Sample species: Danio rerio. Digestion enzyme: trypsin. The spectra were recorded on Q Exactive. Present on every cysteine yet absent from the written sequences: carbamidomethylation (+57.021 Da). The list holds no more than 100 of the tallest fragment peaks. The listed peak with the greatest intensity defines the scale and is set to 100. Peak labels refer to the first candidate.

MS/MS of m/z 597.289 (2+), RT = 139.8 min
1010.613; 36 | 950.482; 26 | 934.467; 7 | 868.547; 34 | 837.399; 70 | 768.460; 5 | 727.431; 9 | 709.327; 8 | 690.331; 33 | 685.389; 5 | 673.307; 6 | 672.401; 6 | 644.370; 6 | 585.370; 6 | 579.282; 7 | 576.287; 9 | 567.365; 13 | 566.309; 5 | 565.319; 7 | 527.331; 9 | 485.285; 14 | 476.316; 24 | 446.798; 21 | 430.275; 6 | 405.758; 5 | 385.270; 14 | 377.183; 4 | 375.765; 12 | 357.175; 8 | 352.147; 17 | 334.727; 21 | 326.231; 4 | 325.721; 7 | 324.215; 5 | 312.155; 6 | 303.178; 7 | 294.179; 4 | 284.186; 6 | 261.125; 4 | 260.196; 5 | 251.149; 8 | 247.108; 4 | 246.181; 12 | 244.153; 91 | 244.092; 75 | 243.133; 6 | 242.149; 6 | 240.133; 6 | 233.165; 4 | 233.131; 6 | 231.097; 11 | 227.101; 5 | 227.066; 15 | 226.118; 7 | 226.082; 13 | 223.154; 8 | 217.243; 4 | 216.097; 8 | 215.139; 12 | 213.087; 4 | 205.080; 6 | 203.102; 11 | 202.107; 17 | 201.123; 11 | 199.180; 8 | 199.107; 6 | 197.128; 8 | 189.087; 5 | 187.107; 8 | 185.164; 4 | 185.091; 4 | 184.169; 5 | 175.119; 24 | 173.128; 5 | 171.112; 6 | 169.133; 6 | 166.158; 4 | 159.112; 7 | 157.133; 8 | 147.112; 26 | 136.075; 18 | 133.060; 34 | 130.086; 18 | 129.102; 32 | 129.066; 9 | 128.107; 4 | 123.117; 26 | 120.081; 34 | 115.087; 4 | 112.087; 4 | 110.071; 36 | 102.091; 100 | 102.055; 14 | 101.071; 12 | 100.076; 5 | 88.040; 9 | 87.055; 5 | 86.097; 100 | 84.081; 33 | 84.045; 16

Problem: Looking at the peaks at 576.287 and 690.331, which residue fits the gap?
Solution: The residue mass of asparagine (N) is 114.043, which matches the gap of 114.044.

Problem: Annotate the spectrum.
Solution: 84.045 Imm-Q-NH3; 86.097 Imm-L/I; 87.055 Imm-N; 88.040 a1; 101.071 Imm-Q; 112.087 Imm-R-NH3; 120.081 Imm-F; 175.119 y1; 216.097 a2; 226.082 b2-H2O; 227.066 b2-NH3; 244.092 b2; 303.178 y2; 357.175 b3; 576.287 y4; 673.307 y5-NH3; 690.331 y5; 837.399 y6; 950.482 y7

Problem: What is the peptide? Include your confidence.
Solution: DQIFNCIQR (confident, 99%)

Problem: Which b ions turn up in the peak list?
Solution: b2 and b3.

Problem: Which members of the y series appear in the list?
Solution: y1, y2, y4, y5, y6 and y7.

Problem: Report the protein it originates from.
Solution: Glutathione S-transferase 3, mitochondrial (mgst3b, A1A5Y1), residues 51 to 59.

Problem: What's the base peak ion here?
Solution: The annotation at m/z 86.097 is Imm-L/I, which stands for the immonium ion of leucine or isoleucine.